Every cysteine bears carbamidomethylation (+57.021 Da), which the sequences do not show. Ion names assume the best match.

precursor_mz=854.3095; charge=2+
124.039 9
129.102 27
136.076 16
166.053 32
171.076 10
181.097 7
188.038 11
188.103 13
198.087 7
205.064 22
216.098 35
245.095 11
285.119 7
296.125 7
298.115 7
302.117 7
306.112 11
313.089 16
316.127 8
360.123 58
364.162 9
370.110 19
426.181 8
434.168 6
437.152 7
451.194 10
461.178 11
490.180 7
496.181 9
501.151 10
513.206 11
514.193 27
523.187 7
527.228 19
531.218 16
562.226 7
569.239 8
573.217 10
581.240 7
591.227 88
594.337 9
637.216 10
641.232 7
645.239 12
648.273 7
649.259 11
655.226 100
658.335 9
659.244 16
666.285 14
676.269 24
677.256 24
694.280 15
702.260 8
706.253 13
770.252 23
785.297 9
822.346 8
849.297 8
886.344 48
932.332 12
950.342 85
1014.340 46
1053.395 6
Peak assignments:
166.053  y1 +M[+15.9949]
313.089  y2 +M[+15.9949]
370.110  y3 +G
501.151  y4 +M
655.226  y6 +PG
770.252  y7 +D
1014.340  y9 +PM[+15.9949]
216.098  b2 +NT
531.218  b7
694.280  b8 +Y
1053.395  b11 +PM[+15.9949]D
306.112  y3-CH4SO
437.152  y4-CH4SO
591.227  y6-CH4SO
706.253  y7-CH4SO
950.342  y9-CH4SO
198.087  b2-H2O
285.119  b3-H2O
513.206  b7-H2O
514.193  b7-NH3
676.269  b8-H2O
677.256  b8-NH3
188.103  a2
666.285  a8
360.123  PM[+15.9949]D internal
490.180  PGMGM[+15.9949] internal
523.187  YPM[+15.9949]D internal
645.239  PM[+15.9949]DPGM internal
136.076  Y immonium
Interpretation: NTSGGGGYPM[+15.9949]DPGMGM[+15.9949]M[+15.9949]
Posterior probability: 99%
PTMs: oxidation on M10, oxidation on M16 and oxidation on M17 | Formula: C66H102N18O27S4 | Matched intensity: 66%

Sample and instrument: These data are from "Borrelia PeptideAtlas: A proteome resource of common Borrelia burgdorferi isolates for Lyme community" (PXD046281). Species sampled: Borreliella burgdorferi. Experimental condition: run type: fraction series; strain: B31-5A4; extract: total proteome, high pH reversed-phase fractionation; fraction: fraction 11.